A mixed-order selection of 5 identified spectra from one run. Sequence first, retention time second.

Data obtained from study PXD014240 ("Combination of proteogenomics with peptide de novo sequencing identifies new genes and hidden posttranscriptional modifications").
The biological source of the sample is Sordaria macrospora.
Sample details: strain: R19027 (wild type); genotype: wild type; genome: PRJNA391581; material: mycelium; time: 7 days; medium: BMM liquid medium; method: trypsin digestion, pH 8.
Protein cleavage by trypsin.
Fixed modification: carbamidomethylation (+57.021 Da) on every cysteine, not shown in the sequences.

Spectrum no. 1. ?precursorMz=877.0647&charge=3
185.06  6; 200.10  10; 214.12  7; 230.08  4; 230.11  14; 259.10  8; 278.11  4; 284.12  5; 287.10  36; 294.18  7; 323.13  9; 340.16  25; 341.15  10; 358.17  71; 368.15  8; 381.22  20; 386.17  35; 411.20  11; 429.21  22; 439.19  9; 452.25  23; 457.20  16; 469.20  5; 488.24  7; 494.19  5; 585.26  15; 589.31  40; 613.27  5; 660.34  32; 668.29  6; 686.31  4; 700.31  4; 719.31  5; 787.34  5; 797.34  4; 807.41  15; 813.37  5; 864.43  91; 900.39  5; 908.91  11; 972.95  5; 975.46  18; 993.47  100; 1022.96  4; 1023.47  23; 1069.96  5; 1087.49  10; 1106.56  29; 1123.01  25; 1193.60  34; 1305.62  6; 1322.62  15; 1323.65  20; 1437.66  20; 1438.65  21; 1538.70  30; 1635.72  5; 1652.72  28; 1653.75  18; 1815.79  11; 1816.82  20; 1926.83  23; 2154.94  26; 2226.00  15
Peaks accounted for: 294.18 y2, 381.22 y3, 452.25 y4, 589.31 y5, 660.34 y6, 807.41 y7, 864.43 y8, 993.47 y9, 1106.56 y10, 1193.60 y11, 1322.62 y12, 1437.66 y13, 1538.70 y14, 1815.79 y16, 1022.96 y18 2+, 230.08 b3, 287.10 b4, 386.17 b5, 457.20 b6, 585.26 b7, 686.31 b8, 975.46 y9-H2O, 488.24 y9-H2O 2+, 1305.62 y12-NH3, 1635.72 y15-NH3, 1926.83 y17-NH3, 2154.94 y19-H2O, 2226.00 y20-H2O, 368.15 b5-H2O, 439.19 b6-H2O, 668.29 b8-H2O, 797.34 b9-NH3, 259.10 a4, 358.17 a5, 429.21 a6, 200.10 internal AQ, 214.12 internal GGV, 230.11 internal QT, 278.11 internal YN, 494.19 internal YNTD, 1438.65 y13 isotope
Peptide candidates: {"N(deam)GGGVAQTQYNTDESIEGFAHASFK": "98%"}
RT (min): 62.8

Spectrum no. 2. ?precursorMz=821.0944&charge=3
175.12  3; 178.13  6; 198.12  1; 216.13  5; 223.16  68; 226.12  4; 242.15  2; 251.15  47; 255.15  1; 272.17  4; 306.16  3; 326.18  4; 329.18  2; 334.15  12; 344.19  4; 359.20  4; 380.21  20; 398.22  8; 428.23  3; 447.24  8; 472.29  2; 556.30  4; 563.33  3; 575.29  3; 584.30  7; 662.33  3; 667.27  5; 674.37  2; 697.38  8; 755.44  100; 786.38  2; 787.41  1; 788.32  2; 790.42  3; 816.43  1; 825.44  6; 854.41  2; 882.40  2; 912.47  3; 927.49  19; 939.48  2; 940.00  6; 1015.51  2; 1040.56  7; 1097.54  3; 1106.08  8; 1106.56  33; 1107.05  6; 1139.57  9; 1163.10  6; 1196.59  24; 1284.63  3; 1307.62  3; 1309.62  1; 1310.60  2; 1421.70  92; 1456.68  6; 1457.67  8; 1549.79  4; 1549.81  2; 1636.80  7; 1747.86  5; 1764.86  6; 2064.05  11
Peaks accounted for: 175.12 y1, 272.17 y2, 359.20 y3, 472.29 y4, 755.44 y7, 927.49 y9, 1139.57 y11, 1196.59 y12, 1421.70 y14, 1549.79 y15, 939.48 y18 2+, 2064.05 y19, 251.15 b2, 398.22 b3, 584.30 b4, 697.38 b5, 825.44 b6, 912.47 b7, 1040.56 b8, 255.15 y2-NH3, 1307.62 y13-NH3, 1747.86 y17-NH3, 1097.54 y20-NH3 2+, 380.21 b3-H2O, 223.16 a2, 556.30 a4, 198.12 internal PQ-CO, 216.13 internal SK, 226.12 internal PQ, 242.15 internal LQ, 306.16 internal FW-CO, 326.18 internal QSK-H2O, 329.18 internal LQS, 334.15 internal FW, 344.19 internal QSK, 428.23 internal WLQ, 447.24 internal IFW
Peptide candidates: {"HIFWLQSKPQGPN(deam)GDPSVLSPR": "98%"}
RT (min): 56.3

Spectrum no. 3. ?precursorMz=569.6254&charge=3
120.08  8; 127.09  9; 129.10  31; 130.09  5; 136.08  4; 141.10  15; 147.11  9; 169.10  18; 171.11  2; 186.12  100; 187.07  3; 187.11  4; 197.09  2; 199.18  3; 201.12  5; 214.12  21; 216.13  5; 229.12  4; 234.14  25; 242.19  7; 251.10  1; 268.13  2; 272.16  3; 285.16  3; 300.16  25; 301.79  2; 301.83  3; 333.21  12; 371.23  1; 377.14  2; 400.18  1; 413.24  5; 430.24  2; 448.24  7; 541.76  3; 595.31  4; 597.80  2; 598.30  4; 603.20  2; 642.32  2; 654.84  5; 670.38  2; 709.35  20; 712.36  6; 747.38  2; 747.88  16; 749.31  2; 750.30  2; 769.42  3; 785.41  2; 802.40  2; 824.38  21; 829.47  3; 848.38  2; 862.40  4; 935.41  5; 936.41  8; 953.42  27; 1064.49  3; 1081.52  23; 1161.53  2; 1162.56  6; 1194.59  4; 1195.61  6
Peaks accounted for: 147.11 y1, 234.14 y2, 333.21 y3, 448.24 y4, 595.31 y5, 709.35 y6, 824.38 y7, 953.42 y8, 1081.52 y9, 1194.59 y10, 597.80 y10 2+, 747.38 y13 2+, 214.12 b2, 285.16 b3, 400.18 b4, 129.10 y1-H2O, 130.09 y1-NH3, 216.13 y2-H2O, 935.41 y8-H2O, 1064.49 y9-NH3, 197.09 b2-NH3, 268.13 b3-NH3, 186.12 a2, 169.10 internal VS-H2O, 171.11 internal VA, 187.07 internal AD, 187.11 internal VS, 201.12 internal DI-CO, 229.12 internal DI, 242.19 internal LK, 300.16 internal ADI, 371.23 internal LKE, 377.14 internal N(deam)NF, 413.24 internal ADIL, 120.08 imm(F)
Peptide candidates: {"NVADILKEN(deam)NFDVSK": "90%", "NVADILKENN(deam)FDVSK": "5%"}
RT (min): 52.1

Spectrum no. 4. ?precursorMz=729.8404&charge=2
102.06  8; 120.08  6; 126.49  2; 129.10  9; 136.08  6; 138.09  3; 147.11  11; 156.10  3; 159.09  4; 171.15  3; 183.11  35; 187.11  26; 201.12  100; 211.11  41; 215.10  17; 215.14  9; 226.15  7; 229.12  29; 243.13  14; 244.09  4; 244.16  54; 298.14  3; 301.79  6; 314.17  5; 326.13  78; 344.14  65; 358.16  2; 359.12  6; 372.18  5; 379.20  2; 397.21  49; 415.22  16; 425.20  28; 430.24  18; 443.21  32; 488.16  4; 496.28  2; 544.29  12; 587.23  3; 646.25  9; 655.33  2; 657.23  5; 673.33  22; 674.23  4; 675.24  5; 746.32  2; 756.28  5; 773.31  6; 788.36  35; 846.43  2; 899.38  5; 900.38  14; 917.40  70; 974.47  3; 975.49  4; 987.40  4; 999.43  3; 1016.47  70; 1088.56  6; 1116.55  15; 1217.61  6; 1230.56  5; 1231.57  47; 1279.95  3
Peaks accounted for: 147.11 y1, 244.16 y2, 430.24 y3, 544.29 y4, 673.33 y5, 788.36 y6, 917.40 y7, 1016.47 y8, 1230.56 y10, 229.12 b2, 344.14 b3, 443.21 b4, 129.10 y1-H2O, 226.15 y2-H2O, 655.33 y5-H2O, 899.38 y7-H2O, 900.38 y7-NH3, 999.43 y8-NH3, 211.11 b2-H2O, 326.13 b3-H2O, 425.20 b4-H2O, 102.06 a1, 201.12 a2, 415.22 a4, 187.11 internal VD-CO, 215.10 internal VD, 244.09 internal EN, 314.17 internal VDV, 359.12 internal N(deam)EN, 488.16 internal EN(deam)EN, 159.09 imm(W)
Peptide candidates: {"EVDVVEN(deam)ENWPK": "99%"}
RT (min): 47.2

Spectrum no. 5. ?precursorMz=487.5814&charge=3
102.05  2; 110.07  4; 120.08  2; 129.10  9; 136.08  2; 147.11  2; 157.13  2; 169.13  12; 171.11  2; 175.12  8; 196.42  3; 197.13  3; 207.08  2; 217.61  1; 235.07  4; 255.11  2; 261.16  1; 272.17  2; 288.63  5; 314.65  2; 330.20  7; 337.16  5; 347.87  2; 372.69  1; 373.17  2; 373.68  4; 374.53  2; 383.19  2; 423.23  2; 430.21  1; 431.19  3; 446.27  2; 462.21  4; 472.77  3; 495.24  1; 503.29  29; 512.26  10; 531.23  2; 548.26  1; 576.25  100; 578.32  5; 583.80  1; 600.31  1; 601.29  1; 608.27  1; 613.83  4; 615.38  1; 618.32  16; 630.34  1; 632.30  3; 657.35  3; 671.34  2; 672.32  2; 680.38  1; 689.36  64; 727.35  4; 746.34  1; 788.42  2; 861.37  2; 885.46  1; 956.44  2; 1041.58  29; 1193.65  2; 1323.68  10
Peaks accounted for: 175.12 y1, 446.27 y4, 503.29 y5, 618.32 y6, 689.36 y7, 462.21 b4, 576.25 b5, 288.63 b5 2+, 337.16 b6 2+, 600.31 y6-H2O, 601.29 y6-NH3, 671.34 y7-H2O, 672.32 y7-NH3, 373.17 b3-H2O, 512.26 b5-CH4SO, 548.26 a5, 169.13 internal PV-CO, 171.11 internal VA, 197.13 internal PV, 207.08 internal M(ox)S-CO, 235.07 internal M(ox)S, 383.19 internal PVAN(deam)
Peptide candidates: {"RM(ox)SANPVAN(deam)GGTIR": "99%"}
RT (min): 13.3